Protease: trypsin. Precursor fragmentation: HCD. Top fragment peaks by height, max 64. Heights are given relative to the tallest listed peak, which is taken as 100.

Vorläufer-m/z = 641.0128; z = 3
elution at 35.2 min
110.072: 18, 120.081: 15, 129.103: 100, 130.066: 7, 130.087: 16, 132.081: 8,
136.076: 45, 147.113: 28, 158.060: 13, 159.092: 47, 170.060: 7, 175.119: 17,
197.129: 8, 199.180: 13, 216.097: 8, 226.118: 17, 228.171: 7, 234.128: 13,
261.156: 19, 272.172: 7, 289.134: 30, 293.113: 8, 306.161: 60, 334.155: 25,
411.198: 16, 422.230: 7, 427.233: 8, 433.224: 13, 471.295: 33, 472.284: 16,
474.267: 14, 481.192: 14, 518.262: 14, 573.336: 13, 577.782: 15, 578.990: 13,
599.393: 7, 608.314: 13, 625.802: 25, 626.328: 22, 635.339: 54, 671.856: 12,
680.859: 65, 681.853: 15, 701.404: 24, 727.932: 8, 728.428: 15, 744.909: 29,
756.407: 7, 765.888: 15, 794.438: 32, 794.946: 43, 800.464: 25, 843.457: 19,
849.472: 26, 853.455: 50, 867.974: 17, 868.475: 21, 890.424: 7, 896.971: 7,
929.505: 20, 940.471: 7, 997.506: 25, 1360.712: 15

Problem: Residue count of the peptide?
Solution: Number of residues: 15.

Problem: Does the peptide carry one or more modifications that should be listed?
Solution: Negative.

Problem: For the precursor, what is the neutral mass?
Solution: Applying (m/z − 1.00728) × 3 yields 1920.017 Da.

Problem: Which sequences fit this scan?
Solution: WFVKPYEKDEKPINK
How sure: 0.99
Next best: -

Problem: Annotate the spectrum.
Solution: [(120.081, "immonium F"), (129.103, "y1-H2O"), (130.087, "y1-NH3"), (136.076, "immonium Y"), (147.113, "y1"), (159.092, "immonium W"), (228.171, "internal-VK"), (261.156, "y2"), (293.113, "internal-YE"), (306.161, "a2"), (334.155, "b2"), (422.230, "y7^2"), (433.224, "b3"), (471.295, "y4"), (518.262, "internal-KPYE"), (599.393, "y5"), (635.339, "parent-NH3^3"), (671.856, "y11-H2O^2"), (680.859, "y11^2"), (728.428, "y6"), (744.909, "y12^2"), (765.888, "b12-NH3^2"), (794.438, "y13^2"), (794.946, "y13^2 isotope"), (843.457, "y7"), (867.974, "y14^2"), (868.475, "y14^2 isotope"), (1360.712, "y11")]

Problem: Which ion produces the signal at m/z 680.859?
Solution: The identity of the m/z 680.859 peak is y11^2: the last 11 residues (PYEKDEKPINK), charge 2+.

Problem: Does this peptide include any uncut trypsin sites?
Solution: 1 found, after K8.

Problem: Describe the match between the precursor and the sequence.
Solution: theoretical_mz=641.0121; error=+1.1 ppm.